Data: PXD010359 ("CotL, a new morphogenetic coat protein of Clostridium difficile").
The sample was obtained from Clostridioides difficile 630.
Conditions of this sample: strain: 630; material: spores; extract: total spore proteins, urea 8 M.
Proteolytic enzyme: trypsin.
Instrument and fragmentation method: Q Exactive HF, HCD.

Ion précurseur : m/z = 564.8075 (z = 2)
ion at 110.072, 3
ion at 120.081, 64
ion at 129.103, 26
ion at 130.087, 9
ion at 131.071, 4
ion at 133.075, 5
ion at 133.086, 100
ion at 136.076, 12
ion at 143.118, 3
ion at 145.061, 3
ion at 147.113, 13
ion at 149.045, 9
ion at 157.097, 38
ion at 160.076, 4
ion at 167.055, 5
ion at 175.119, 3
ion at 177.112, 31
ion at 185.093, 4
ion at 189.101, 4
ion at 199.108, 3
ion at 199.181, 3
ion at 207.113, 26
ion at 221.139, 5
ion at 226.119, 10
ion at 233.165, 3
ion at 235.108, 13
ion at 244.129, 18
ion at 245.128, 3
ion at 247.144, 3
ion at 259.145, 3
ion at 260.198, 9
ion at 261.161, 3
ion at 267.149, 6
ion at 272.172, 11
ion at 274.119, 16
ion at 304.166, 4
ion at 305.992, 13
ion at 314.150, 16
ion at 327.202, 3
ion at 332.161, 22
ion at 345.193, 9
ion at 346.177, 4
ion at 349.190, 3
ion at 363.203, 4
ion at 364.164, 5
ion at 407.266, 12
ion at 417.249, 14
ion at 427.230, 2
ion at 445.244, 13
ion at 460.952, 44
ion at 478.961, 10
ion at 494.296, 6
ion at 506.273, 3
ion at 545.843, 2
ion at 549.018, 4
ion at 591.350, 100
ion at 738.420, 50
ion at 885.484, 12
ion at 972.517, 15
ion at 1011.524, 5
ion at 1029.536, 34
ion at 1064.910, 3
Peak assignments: 147.113 y(1); 260.198 y(2); 407.266 y(3); 494.296 y(4); 591.350 y(5); 738.420 y(6); 885.484 y(7); 972.517 y(8); 1029.536 y(9); 157.097 b(2); 244.129 b(3); 130.087 y(1)-NH3; 1011.524 y(9)-H2O; 506.273 y(9)-H2O++; 226.119 b(3)-H2O; 129.103 a(2); 145.061 internal-GS; 185.093 internal-PS; 207.113 internal-SF-CO; 233.165 internal-FL-CO; 235.108 internal-SF; 245.128 internal-FP; 261.161 internal-FL; 314.150 internal-FPS-H2O; 332.161 internal-FPS; 445.244 internal-PSFL; 120.081 imm F
Leading candidate: VGSFFPSFLK
Conf.: high
Could also be: nothing close
Modified residues: none
Chemical formula: C57H81N11O13
Mass error: -1.0 ppm
Backbone bonds with an ion: 9 of 9
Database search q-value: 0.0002
Source protein: Cardiolipin synthase (cls1, Q180Q2)
Location: 208-217
Organism: Clostridioides difficile
Residues whose order the peaks leave open: none